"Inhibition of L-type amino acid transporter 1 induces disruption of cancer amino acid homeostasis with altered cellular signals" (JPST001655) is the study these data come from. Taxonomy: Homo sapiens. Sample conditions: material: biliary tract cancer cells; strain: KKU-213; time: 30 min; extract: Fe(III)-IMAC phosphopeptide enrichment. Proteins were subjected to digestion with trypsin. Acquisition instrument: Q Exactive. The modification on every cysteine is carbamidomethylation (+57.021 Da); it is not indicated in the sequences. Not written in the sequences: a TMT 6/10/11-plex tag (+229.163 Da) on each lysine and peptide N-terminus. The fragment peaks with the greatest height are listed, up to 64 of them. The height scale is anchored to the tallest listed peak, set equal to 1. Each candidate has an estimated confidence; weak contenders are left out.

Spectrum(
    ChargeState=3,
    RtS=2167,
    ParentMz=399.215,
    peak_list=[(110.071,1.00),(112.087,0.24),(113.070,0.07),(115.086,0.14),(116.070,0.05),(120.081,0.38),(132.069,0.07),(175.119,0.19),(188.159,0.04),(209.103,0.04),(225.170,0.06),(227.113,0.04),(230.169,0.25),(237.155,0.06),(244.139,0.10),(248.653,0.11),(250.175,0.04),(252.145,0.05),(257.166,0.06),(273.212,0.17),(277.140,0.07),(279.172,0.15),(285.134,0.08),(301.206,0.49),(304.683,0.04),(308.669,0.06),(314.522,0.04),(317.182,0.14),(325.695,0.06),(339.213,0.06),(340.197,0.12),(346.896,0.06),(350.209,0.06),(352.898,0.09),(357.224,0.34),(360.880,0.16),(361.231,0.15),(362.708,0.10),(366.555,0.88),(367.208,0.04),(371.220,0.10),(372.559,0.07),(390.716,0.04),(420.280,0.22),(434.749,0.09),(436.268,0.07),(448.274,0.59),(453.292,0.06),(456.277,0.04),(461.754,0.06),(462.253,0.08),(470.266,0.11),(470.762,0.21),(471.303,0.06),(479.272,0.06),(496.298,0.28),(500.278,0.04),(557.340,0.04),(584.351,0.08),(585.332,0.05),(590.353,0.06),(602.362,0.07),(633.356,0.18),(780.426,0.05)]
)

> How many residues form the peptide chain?
A total of 7 residues.

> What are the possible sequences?
  AFHRLS[Phospho]R (99%)

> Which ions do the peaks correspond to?
- 110.07: imm(H)
- 366.56: prec-H3PO4+++
- 448.27: b2
- 301.21: b1
- 120.08: imm(F)
- 357.22: y3-H3PO4
- 230.17: tag ion
- 112.09: imm(R-NH3)
- 420.28: a2
- 175.12: y1
- 273.21: a1
- 371.22: b4++
- 362.71: b4-NH3++
- 244.14: y2-H3PO4
- 285.13: FH internal
- 257.17: y4-H3PO4++
- 325.70: y5-H3PO4++
- 585.33: b3
- 557.34: a3

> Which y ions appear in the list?
y1.

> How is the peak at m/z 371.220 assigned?
For m/z 371.220, the assignment is b4++: the first 4 residues (AFHR), charge 2+.

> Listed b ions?
b1, b2, b3 and b4.

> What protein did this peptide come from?
Signal-induced proliferation-associated 1-like protein 3 (SIPA1L3, O60292), residues 137 to 143.